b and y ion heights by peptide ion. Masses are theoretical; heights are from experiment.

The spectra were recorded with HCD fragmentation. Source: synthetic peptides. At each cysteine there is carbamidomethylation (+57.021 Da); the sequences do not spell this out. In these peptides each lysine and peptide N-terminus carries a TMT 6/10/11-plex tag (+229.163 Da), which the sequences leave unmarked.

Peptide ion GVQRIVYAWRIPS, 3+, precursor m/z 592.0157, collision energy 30
1. 203.103	100 = y2
2. 316.187	10 = y3
3. 335.714	79 = b4++
4. 386.260	21 = b2
5. 392.256	12 = b5++
6. 441.790	14 = b6++
7. 472.288	10 = y4
8. 523.321	19 = b7++
9. 558.840	33 = b8++
10. 651.880	12 = b9++
11. 658.367	26 = y5
12. 729.404	24 = y6
13. 892.468	36 = y7
14. 991.536	17 = y8
15. 1104.620	24 = y9

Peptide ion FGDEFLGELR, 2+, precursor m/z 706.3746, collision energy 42
1. 175.119	98 = y1
2. 288.203	100 = y2
3. 377.239	19 = b1
4. 417.246	4 = y3
5. 434.260	9 = b2
6. 474.267	10 = y4
7. 549.287	69 = b3
8. 587.351	7 = y5
9. 678.330	61 = b4
10. 734.420	16 = y6
11. 825.398	39 = b5
12. 863.462	31 = y7
13. 938.482	9 = b6
14. 978.489	3 = y8
15. 995.504	14 = b7
16. 1035.510	9 = y9
17. 1124.546	8 = b8

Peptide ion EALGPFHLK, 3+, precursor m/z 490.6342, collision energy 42
1. 313.713	25 = y3++
2. 359.213	24 = b1
3. 376.276	82 = y1
4. 387.247	2 = y4++
5. 430.250	52 = b2
6. 435.774	2 = y5++
7. 464.284	3 = y6++
8. 489.360	90 = y2
9. 491.271	2 = b7++
10. 543.334	32 = b3
11. 600.355	100 = b4
12. 626.419	18 = y3
13. 697.408	6 = b5
14. 773.487	4 = y4
15. 844.477	17 = b6

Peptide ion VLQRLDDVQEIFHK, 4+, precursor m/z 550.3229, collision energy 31
1. 257.171	40 = y2++
2. 329.239	3 = b1
3. 330.705	19 = y3++
4. 363.745	3 = b4++
5. 376.276	38 = y1
6. 387.247	8 = y4++
7. 442.323	4 = b2
8. 451.768	2 = y5++
9. 477.800	10 = b6++
10. 513.335	53 = y2
11. 515.798	2 = y6++
12. 535.314	28 = b7++
13. 565.332	8 = y7++
14. 584.848	23 = b8++
15. 608.339	5 = b13+++
16. 622.845	6 = y8++
17. 648.877	29 = b9++
18. 660.403	30 = y3
19. 680.359	4 = y9++
20. 713.399	100 = b10++
21. 736.901	3 = y10++
22. 769.941	43 = b11++
23. 773.487	3 = y4
24. 843.475	22 = b12++
25. 902.530	1 = y5
26. 1425.790	2 = b10